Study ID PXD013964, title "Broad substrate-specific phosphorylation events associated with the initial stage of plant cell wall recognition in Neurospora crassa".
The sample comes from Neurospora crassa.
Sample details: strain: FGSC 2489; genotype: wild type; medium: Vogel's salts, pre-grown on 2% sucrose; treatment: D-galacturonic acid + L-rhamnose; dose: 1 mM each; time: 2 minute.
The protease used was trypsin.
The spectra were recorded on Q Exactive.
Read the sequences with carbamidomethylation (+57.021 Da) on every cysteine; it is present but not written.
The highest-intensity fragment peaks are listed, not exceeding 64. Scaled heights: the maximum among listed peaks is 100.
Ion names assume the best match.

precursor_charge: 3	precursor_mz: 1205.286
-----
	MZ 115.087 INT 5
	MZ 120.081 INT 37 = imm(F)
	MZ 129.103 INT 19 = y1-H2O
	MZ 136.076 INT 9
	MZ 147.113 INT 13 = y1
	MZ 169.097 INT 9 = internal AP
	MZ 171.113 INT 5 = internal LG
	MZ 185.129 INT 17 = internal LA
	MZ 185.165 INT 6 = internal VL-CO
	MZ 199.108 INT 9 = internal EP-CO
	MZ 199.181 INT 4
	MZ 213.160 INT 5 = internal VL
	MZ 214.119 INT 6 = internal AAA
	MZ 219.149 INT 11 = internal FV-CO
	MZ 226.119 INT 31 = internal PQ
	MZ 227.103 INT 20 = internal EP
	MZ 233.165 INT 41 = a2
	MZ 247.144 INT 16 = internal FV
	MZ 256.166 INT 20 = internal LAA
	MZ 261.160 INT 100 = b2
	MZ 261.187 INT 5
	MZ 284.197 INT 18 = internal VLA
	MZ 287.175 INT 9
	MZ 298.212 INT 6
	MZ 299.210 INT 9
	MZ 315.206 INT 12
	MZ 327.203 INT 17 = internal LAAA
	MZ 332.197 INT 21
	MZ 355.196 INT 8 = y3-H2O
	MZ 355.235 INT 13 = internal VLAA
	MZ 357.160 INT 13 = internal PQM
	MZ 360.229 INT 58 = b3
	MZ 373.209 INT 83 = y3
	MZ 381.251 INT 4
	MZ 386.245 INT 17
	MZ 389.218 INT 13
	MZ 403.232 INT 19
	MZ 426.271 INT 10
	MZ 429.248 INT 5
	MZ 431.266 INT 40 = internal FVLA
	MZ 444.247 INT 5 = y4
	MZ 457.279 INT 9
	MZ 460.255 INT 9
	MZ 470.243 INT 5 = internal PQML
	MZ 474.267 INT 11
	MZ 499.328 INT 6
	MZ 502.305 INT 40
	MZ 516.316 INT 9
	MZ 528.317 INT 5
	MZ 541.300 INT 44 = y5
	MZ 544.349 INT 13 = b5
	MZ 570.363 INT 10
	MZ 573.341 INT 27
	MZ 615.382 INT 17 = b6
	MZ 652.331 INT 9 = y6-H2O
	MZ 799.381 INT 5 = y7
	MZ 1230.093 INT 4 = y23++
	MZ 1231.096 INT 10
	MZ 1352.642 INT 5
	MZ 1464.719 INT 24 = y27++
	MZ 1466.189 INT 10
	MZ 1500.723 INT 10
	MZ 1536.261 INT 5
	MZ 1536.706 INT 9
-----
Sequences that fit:
- IFVLAAAPQMLGMTLAAANRPITNFSDEEPAPEK, good
PTMs: none
Theoretical neutral mass: 3612.8320 Da
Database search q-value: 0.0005
From protein: Aspartate--tRNA ligase, cytoplasmic (NCU00915, Q7SFD2)
Position in protein: 205-238
Species: Neurospora crassa
Order not fixed by the main ion series: I1-F2, L4-A5, P8-L11, G12-D27, P32-E33